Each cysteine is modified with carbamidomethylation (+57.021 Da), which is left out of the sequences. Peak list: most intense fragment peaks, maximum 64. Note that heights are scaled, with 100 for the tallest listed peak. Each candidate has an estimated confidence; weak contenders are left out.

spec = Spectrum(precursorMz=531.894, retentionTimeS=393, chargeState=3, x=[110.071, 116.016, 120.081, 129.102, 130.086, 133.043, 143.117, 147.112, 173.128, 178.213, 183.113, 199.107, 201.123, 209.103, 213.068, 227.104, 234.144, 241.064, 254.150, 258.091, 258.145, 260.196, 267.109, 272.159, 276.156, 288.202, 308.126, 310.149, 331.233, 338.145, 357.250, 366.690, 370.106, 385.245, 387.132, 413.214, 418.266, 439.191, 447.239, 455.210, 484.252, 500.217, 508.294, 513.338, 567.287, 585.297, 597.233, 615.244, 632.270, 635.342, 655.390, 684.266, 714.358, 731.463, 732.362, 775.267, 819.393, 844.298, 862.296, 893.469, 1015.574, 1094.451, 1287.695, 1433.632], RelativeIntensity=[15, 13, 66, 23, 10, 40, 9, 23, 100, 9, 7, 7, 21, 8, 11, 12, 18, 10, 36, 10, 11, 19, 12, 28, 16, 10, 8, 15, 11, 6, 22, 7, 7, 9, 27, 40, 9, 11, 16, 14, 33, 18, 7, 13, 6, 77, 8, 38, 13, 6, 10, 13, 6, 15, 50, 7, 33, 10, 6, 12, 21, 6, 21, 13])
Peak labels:
* 147.112 = y1 +K
* 276.156 = y2 +E
* 413.214 = y3 +H
* 484.252 = y4 +A
* 585.297 = y5 +T
* 732.362 = y6 +F
* 366.690 = y6++
* 819.393 = y7 +S
* 1094.451 = y9 +DC
* 1433.632 = y12 +PEL
* 258.091 = b2 +CP
* 387.132 = b3 +E
* 500.217 = b4 +L
* 615.244 = b5 +D
* 775.267 = b6 +C
* 862.296 = b7 +S
* 129.102 = y1-H2O
* 130.086 = y1-NH3
* 258.145 = y2-H2O
* 567.287 = y5-H2O
* 714.358 = y6-H2O
* 597.233 = b5-H2O
* 844.298 = b7-H2O
* 133.043 = a1
* 199.107 = int(PE-CO)
* 209.103 = int(AH)
* 227.104 = int(PE)
* 267.109 = int(HE)
* 310.149 = int(TAH)
* 338.145 = int(AHE)
* 439.191 = int(TAHE)
* 455.210 = int(PELD)
* 110.071 = imm. H
* 120.081 = imm. F
Best match: CPELDCSFTAHEK
Match probability: 99%
Monoisotopic mass: 1592.6599 Da
Cleavages seen: 12 of 12
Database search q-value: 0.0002
Order not shown by the fragments: none

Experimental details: The digesting enzyme was trypsin. Measured on Orbitrap Fusion Lumos.